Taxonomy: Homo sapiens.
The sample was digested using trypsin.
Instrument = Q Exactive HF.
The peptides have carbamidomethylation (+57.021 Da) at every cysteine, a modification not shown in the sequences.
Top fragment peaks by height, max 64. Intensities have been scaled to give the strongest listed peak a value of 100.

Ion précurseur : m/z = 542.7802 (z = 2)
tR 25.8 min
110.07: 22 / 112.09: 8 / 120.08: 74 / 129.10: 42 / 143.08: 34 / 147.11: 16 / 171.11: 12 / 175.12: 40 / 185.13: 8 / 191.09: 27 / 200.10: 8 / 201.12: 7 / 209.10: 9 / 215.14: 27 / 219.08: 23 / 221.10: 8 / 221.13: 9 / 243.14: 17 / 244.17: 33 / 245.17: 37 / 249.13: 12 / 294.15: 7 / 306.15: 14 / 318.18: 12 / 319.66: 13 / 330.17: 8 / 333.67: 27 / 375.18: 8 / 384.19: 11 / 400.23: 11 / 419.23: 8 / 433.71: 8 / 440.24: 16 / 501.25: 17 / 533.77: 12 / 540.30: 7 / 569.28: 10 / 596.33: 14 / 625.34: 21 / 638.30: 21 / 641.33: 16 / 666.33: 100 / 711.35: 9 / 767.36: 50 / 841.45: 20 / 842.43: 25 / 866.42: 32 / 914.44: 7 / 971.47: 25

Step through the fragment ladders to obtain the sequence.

Precursor m/z = 542.7802, charge = 2+, neutral mass = 1083.546 Da.

y ladder from the C-terminus, baseline water + proton = 19.018:
y1 175.12: +156.10 = R
y3 440.24: +265.12 = a gap that fits H + Q (order open)
y4 569.28: +129.04 = E
y5 666.33: +97.05 = P
y7 914.44: +248.11 = a gap that fits F + T (order open)
y8 971.47: +57.03 = G
Difference between MH+ and the last y ion: 113.08 = L/I

b ladder, starting at 1.007 for a proton, read from the N-terminus:
b2 171.11: +170.10 = a gap that fits A + V, or G + L/I (order open)
b3 318.18: +147.07 = F
b4 419.23: +101.05 = T

That gives LGFTPE<gap 265.12>R; these steps do not settle the rest. L = Leu or Ile.

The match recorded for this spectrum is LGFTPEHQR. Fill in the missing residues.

Gap 265.12 -> HQ (265.117)
Peptide mass: 1083.546 Da (calculated).

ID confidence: secure, 99%
Assigned peaks: 175.12 y(1) | 440.24 y(3) | 569.28 y(4) | 666.33 y(5) | 333.67 y(5) 2+ | 384.19 y(6) 2+ | 914.44 y(7) | 971.47 y(8) | 171.11 b(2) | 318.18 b(3) | 419.23 b(4) | 375.18 y(6)-H2O 2+ | 533.77 prec-H2O 2+ | 306.15 internal-GFT | 110.07 imm. H | 112.09 imm. R-NH3 | 120.08 imm. F